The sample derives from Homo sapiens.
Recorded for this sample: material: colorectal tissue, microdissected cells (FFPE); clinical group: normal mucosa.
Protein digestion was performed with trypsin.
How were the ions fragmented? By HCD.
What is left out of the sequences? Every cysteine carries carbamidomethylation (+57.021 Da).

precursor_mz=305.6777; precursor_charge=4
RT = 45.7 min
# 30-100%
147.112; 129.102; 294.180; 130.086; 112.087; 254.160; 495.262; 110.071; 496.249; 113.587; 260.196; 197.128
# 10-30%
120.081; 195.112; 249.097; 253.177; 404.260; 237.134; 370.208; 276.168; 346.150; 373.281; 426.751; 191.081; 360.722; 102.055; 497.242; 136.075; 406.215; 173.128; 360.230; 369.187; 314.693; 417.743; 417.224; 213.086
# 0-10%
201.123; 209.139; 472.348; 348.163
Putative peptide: RPDNQHVILK
Reliability: 99%
Precursor error: -1.3 ppm
Intensity explained: 50%
Backbone bonds with an ion: 6 of 9
Species: Homo sapiens
Fragment ions: 110.071 = imm. H; 112.087 = imm. R-17; 129.102 = y1-18; 130.086 = y1-17; 147.112 = y1; 237.134 = b2-17; 254.160 = b2; 260.196 = y2; 360.722 = y6-17^2+; 369.187 = b3; 373.281 = y3; 417.743 = y7-17^2+; 472.348 = y4